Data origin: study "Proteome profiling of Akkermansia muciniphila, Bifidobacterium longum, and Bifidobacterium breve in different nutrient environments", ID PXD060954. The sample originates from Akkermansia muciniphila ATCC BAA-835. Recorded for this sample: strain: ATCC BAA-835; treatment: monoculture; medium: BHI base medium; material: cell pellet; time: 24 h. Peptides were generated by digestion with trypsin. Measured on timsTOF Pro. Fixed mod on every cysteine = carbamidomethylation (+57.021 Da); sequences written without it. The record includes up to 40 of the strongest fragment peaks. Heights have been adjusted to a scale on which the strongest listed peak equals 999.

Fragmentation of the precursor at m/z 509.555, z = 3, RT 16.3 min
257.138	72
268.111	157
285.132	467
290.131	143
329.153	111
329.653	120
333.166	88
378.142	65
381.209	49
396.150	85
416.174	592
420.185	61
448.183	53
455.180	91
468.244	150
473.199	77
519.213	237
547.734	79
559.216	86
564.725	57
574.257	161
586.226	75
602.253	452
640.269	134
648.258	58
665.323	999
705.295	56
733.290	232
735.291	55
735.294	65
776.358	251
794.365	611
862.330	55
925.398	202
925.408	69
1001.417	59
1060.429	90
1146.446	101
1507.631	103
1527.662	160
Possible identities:
1. FHMWMEGT(-h2o)GSYAK (0.85)
Molecular formula: C70H95N17O18S2
Theoretical neutral mass: 1525.6482 Da
Intensity explained: 68%
Bond coverage: 7 of 12
Order not shown by the fragments: F1-H2, G7-G9, Y11-K13
Labelled peaks: [(257.138, "a2"), (285.132, "b2"), (333.166, "y7^2+"), (381.209, "y3"), (416.174, "b3"), (468.244, "y4"), (547.734, "y10-NH3^2+"), (564.725, "b10-H2O^2+"), (574.257, "a4"), (586.226, "internal HMWM"), (602.253, "b4"), (665.323, "y7"), (705.295, "a5"), (733.290, "b5"), (776.358, "y8-H2O"), (794.365, "y8"), (862.330, "b6"), (925.408, "y9"), (1146.446, "b10")]